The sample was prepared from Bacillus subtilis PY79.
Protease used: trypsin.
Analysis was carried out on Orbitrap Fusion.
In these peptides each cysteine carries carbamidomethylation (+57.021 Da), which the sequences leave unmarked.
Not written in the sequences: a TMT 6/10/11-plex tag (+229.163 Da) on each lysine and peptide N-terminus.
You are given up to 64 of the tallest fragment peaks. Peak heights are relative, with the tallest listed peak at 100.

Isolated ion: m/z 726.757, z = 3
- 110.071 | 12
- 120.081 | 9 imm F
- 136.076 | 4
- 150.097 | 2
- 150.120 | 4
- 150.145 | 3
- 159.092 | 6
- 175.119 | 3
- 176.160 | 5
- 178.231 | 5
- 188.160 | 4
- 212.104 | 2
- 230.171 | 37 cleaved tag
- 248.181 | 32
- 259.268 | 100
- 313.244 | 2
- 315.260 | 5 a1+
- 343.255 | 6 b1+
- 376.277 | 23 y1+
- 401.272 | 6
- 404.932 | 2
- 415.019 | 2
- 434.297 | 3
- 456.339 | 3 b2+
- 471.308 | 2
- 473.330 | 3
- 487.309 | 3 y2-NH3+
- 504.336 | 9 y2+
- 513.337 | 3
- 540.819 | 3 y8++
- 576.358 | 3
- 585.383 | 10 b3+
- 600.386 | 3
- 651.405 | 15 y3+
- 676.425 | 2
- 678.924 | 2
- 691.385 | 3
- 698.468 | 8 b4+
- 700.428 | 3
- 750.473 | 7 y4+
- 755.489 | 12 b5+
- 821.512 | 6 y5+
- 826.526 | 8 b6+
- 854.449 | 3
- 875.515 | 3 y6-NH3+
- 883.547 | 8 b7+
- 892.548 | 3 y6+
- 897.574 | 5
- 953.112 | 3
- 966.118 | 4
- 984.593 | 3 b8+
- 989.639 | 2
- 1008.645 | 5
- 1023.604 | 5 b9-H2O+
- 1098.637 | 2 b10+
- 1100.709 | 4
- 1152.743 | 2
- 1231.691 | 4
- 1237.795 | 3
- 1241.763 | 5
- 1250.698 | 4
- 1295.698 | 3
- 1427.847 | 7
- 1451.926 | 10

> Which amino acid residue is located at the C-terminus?
Lysine, K.

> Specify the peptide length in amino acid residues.
18 residues in total.

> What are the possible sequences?
ILEIGAGTGGTSAAVFQK (99%)

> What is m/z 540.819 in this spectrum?
The signal at m/z 540.819 corresponds to y8++, namely the last 8 residues (TSAAVFQK), charge 2+.

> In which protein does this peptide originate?
Polyketide synthase PksR (pksR, O31784), residues 164 to 181.

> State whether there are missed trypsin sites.
Count: 0.